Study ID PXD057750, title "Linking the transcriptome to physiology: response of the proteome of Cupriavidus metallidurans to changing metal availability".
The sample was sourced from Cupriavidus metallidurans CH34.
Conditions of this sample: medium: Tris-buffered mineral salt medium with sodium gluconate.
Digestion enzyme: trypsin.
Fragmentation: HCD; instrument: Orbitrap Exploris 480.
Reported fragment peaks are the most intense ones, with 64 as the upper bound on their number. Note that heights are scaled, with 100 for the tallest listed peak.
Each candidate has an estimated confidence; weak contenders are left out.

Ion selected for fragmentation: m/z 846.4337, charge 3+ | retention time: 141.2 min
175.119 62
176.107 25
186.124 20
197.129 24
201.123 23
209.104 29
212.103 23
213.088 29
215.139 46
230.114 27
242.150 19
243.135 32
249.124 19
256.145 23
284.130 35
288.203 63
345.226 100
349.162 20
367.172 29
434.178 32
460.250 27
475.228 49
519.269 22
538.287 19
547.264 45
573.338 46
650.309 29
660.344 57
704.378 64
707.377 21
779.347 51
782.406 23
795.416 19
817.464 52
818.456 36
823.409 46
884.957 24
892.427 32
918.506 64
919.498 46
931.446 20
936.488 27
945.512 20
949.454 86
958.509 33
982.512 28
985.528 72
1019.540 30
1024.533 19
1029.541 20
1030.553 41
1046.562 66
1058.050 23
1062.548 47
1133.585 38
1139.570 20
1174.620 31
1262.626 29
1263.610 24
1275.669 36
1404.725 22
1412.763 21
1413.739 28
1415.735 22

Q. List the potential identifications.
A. HAGTPWELGLAETQQTLMLN(+0.98)GLR (confident)

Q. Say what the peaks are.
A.
- 175.12: y(1)
- 197.13: TL-H2O internal
- 209.10: b(2)
- 212.10: TQ-H2O internal
- 215.14: TL internal
- 230.11: TQ internal
- 242.15: GLA internal
- 243.14: EL internal
- 288.20: y(2)
- 345.23: y(3)
- 349.16: b(4)-H2O
- 367.17: b(4)
- 460.25: y(4)
- 475.23: b(9)^2+
- 573.34: y(5)
- 650.31: b(6)
- 704.38: y(6)
- 779.35: b(7)
- 817.46: y(7)
- 892.43: b(8)
- 918.51: y(8)
- 931.45: b(9)-H2O
- 949.45: b(9)
- 1029.54: y(9)-NH3
- 1046.56: y(9)
- 1062.55: b(10)
- 1133.59: b(11)
- 1174.62: y(10)
- 1262.63: b(12)
- 1275.67: y(11)
- 1404.73: y(12)

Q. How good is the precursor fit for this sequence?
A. Theoretical m/z = 846.4321, thus error = +1.9 ppm.

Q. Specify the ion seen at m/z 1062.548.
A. Ion: b(10). m/z: 1062.548. Corresponds to the first 10 residues (HAGTPWELGL), charge 1+.

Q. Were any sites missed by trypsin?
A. The peptide contains none.

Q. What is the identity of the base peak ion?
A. What appears at m/z 345.226 is y(3), namely the last 3 residues (GLR), charge 1+.